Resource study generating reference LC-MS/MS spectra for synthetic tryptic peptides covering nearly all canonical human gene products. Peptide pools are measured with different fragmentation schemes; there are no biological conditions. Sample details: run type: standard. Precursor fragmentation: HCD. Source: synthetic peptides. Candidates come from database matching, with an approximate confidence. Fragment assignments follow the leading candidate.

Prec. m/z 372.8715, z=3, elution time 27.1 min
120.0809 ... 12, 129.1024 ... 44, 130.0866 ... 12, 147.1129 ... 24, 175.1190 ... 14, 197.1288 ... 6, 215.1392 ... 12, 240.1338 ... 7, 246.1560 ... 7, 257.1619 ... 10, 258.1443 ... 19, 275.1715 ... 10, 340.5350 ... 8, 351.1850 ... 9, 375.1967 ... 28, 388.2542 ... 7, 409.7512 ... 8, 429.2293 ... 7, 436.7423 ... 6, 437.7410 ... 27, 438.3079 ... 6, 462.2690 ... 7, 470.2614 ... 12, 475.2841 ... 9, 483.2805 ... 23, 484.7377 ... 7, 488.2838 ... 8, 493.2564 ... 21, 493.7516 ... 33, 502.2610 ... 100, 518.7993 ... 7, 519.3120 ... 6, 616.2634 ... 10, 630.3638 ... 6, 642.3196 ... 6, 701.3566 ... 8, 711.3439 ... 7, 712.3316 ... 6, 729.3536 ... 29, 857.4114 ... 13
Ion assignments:
y1 +K: 147.1129
y2 +Q: 275.1715
y3 +L: 388.2542
y4 +S: 475.2841
y7^2+ +REN: 437.7410
y8^2+ +E: 502.2610
b5: 642.3196
b6 +S: 729.3536
y1-H2O: 129.1024
y1-NH3: 130.0866
y2-H2O: 257.1619
y2-NH3: 258.1443
y7-NH3^2+: 429.2293
y8-H2O^2+: 493.2564
y8-NH3^2+: 493.7516
b6-H2O: 711.3439
b6-NH3: 712.3316
a2: 215.1392
a6: 701.3566
Peptide: LERENSLQK
Est. probability: 0.99
Modifications: none; Chemical formula: C46H81N15O17; Precursor mass error: -0.7 ppm; Matched intensity: 65%; Bonds covered: 6 of 8; Observed mass: 1115.593 Da; Order not shown by the fragments: R3-N5